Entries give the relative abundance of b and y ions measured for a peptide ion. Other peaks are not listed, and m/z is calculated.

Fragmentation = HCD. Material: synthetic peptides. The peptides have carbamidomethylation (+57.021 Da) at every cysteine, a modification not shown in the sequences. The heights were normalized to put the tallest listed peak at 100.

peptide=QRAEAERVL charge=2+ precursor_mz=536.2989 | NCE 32
132.102	23	y1
285.167	12	b2
387.271	25	y3
421.217	100	b7^2
470.752	46	b8^2
485.247	34	b4
516.314	16	y4
556.284	20	b5
587.351	60	y5
685.326	26	b6
716.394	22	y6
787.431	91	y7

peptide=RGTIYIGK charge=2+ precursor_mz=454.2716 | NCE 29
147.113	27	y1
204.134	80	y2
296.166	3	b5^2
315.178	2	b3
317.218	15	y3
352.708	1	b6^2
428.262	36	b4
480.282	4	y4
591.325	100	b5
704.409	50	b6
751.435	2	y7
761.430	38	b7

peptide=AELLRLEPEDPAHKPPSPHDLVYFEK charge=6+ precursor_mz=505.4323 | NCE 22
147.113	5	y1
201.087	55	b2
212.116	1	y3^2
276.155	5	y2
292.182	2	b5^2
293.647	12	y4^2
314.171	6	b3
343.181	3	y5^2
348.724	1	b6^2
399.723	1	y6^2
413.245	11	b7^2
423.224	17	y3
427.255	1	b4
457.237	1	y7^2
461.771	1	b8^2
476.910	4	y12^3
491.256	1	b13^3
519.608	1	y13^3
526.293	4	b9^2
565.295	11	y14^3
566.305	100	b15^3
574.293	3	y9^2
583.356	2	b5
583.806	7	b10^2
586.287	37	y4
598.656	4	b16^3
621.325	26	y16^3
632.333	1	b11^2
659.667	9	y17^3
685.356	9	y5
696.440	1	b6
702.681	3	y18^3
705.704	1	b19^3
714.862	7	y12^2
735.032	36	y19^3
744.047	3	b20^3
778.909	1	y13^2
781.741	6	b21^3
798.440	1	y6
814.764	2	b22^3
825.483	7	b7
913.467	1	y7

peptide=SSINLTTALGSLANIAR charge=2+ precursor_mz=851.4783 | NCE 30
175.119	16	y1
246.156	7	y2
288.155	6	b3
402.198	18	b4
473.283	6	y4
515.282	16	b5
544.320	14	y5
616.330	10	b6
717.378	5	b7
744.436	24	y7
801.458	100	y8
901.499	7	b9
914.542	60	y9
985.579	40	y10
1086.627	46	y11
1187.674	76	y12
1300.758	14	y13
1414.801	11	y14

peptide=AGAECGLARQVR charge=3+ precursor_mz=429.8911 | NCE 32
129.066	18	b2
175.119	9	y1
200.103	4	b3
274.187	1	y2
279.677	1	y4^2
315.196	3	y5^2
329.146	1	b4
371.738	2	y6^2
400.248	16	y7^2
402.246	2	y3
480.264	55	y8^2
544.785	53	y9^2
580.304	47	y10^2
608.814	100	y11^2
629.384	1	y5

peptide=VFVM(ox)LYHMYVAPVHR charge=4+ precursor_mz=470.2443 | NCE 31
156.593	1	y2^2
175.119	18	y1
247.144	27	b2
254.653	37	y4^2
290.172	8	y5^2
312.178	20	y2
346.213	2	b3
411.246	16	y3
453.731	5	b7^2
508.299	100	y4
519.251	2	b8^2
544.611	2	y13^3
555.287	13	y9^2
579.336	47	y5
636.819	8	y10^2
678.405	24	y6
693.361	12	y11^2
766.879	34	y12^2
816.413	4	y13^2
841.468	26	y7
972.508	19	y8
1037.495	2	b8
1109.567	5	y9
1200.558	2	b9

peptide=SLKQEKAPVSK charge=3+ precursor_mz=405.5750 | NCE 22
147.113	12	y1
201.123	17	b2
215.637	16	y4^2
234.145	12	y2
251.155	11	y5^2
315.203	4	y6^2
333.213	2	y3
357.711	8	b6^2
379.724	3	y7^2
393.229	30	b7^2
430.266	38	y4
441.756	2	b8^2
443.753	7	y8^2
457.277	3	b4
491.290	11	b9^2
501.303	20	y5
507.801	100	y9^2
534.806	14	b10^2
564.343	9	y10^2
586.320	9	b5
629.398	2	y6
714.414	5	b6
758.441	1	y7
785.452	4	b7
886.499	2	y8

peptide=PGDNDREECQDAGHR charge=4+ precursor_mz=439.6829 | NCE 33
155.081	8	b2
156.593	13	y2^2
175.119	38	y1
185.103	19	y3^2
220.622	35	y4^2
270.108	10	b3
312.178	23	y2
328.143	13	b6^2
369.199	100	y3
392.665	10	b7^2
440.236	79	y4
457.186	62	b8^2
458.193	7	y11^3
499.178	9	b5
537.201	36	b9^2
555.263	48	y5
601.231	10	b10^2
658.744	22	b11^2
683.322	7	y6
913.365	9	b8

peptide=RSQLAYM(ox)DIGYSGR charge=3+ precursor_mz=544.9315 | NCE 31
175.119	3	y1
232.140	1	y2
243.145	2	b4^2
278.664	4	b5^2
319.172	7	y3
360.195	4	b6^2
372.199	6	b3
433.713	3	b7^2
457.705	1	y8^2
482.236	11	y4
485.283	16	b4
491.227	2	b8^2
539.257	100	y5
556.320	43	b5
652.341	13	y6
719.383	32	b6
767.368	26	y7
866.419	6	b7
914.404	5	y8
981.446	27	b8
1077.467	2	y9
1151.551	1	b10

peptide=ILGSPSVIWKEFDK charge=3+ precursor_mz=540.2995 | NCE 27
147.113	4	y1
227.175	20	b2
262.140	3	y2
284.197	2	b3
333.676	1	y5^2
371.229	1	b4
409.208	3	y3
426.716	1	y6^2
483.258	1	y7^2
532.792	1	y8^2
538.251	3	y4
555.314	1	b6
576.308	1	y9^2
624.835	56	y10^2
654.382	1	b7
666.346	5	y5
668.351	9	y11^2
696.862	100	y12^2
736.893	1	b13^2
753.404	34	y13^2
852.425	10	y6
965.509	9	y7
1064.578	2	y8
1151.609	2	y9
1248.662	2	y10

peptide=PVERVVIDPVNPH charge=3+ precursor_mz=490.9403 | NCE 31
156.077	47	y1
197.128	16	b2
241.640	8	b4^2
253.130	100	y2
282.150	42	y5^2
291.174	22	b5^2
326.171	2	b3
339.664	6	y6^2
340.708	52	b6^2
367.172	18	y3
397.250	9	b7^2
454.764	54	b8^2
466.241	10	y4
482.272	6	b4
503.290	11	b9^2
552.824	2	b10^2
563.294	64	y5
573.325	2	y10^2
581.341	16	b5
609.846	2	b11^2
637.846	18	y11^2
678.321	15	y6
680.409	39	b6
687.380	21	y12^2
791.405	5	y7
793.493	11	b7
908.520	31	b8
1005.573	2	b9
1104.641	2	b10
1218.684	1	b11

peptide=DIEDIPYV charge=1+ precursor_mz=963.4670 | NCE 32
229.118	50	b2
281.150	16	y2
358.161	20	b3
378.202	100	y3
473.188	80	b4
491.286	3	y4
586.272	7	b5

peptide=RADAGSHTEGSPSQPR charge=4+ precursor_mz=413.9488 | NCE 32
136.589	6	y2^2
175.119	36	y1
228.146	2	b2
272.172	100	y2
292.661	25	y5^2
343.172	42	b3
348.165	37	b7^2
398.688	40	b8^2
400.230	36	y3
414.210	21	b4
463.210	31	b9^2
471.231	10	b5
487.262	69	y4
491.720	70	b10^2
535.237	53	b11^2
558.263	34	b6
583.763	2	b12^2
584.315	31	y5
695.322	24	b7
925.412	2	b9
1069.466	3	b11

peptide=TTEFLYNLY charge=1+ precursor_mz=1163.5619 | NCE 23
182.081	1	y1
203.103	1	b2
295.165	4	y2
332.145	5	b3
409.208	5	y3
479.214	22	b4
572.271	23	y4
592.298	45	b5
685.356	11	y5
755.361	41	b6
832.424	8	y6
869.404	36	b7
961.467	3	y7
982.488	100	b8